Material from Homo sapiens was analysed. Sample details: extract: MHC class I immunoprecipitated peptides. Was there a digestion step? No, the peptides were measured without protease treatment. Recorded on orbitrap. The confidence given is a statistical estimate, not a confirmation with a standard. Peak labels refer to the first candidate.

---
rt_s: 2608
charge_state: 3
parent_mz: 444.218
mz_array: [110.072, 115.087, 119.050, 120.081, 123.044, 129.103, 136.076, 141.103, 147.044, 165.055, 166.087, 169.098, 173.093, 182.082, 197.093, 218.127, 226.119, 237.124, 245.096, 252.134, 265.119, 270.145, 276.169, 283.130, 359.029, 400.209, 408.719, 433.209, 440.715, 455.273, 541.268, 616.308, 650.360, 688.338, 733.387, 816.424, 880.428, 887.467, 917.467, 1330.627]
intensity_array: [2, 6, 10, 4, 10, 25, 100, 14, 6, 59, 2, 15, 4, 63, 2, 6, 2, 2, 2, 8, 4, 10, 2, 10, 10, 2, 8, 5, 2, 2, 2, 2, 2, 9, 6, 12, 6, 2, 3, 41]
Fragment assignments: 182.082 -> y(1) +Y; 283.130 -> y(2) +T; 276.169 -> b(2) +KF; 733.387 -> b(6); 880.428 -> b(7) +M(ox); 440.715 -> b(7)++; 265.119 -> y(2)-H2O; 433.209 -> y(4)-H2O; 616.308 -> b(5)-H2O; 816.424 -> b(7)-CH4SO; 141.103 -> int PA-CO; 169.098 -> int PA; 173.093 -> int AT; 245.096 -> int M(ox)P; 252.134 -> int PAT-H2O; 270.145 -> int PAT; 120.081 -> F immonium; 136.076 -> Y immonium
First choice: KFKDDVM(ox)PATY, probability 99%
PTMs: oxidation on M7
Bond coverage: 5 of 10
Measured neutral mass: 1329.632 Da